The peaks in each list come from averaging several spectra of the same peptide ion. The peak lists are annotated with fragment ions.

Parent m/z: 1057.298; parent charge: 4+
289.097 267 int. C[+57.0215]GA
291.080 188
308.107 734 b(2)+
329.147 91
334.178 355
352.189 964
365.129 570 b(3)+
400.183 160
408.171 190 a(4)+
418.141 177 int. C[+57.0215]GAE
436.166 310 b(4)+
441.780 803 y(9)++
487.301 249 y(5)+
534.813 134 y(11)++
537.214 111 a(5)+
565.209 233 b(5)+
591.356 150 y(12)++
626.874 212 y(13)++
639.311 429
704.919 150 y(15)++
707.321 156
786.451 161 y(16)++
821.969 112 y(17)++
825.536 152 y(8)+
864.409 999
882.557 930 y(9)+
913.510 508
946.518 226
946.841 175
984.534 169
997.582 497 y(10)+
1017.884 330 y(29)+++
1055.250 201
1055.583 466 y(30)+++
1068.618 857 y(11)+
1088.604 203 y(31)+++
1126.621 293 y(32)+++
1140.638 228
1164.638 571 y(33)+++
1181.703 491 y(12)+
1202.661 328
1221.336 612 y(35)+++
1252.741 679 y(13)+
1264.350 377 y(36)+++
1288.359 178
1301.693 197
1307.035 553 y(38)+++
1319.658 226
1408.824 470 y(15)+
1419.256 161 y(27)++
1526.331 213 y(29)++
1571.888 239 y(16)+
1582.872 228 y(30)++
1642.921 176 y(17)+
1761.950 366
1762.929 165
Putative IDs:
  FC[+57.0215]GAEGLNNVITLSTFRN[+0.9840]AEFLQAYGVAIADGPLKGLAAR: 95%
Formula: C189H297N51O57S; Calculated mass: 4225.1630 Da; Matched intensity: 67%; Cleavages seen: 20 of 39; Source protein: Thiol peroxidase (tpx, P0A862); Location: 94-133; Organism: Escherichia coli; Order not shown by the fragments: F1-C2, G6-L7, T12-L13, S14-Q23, G26-V27, P33-K35, G36-R40

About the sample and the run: The analysed material came from Escherichia coli. Fragmentation was done with HCD.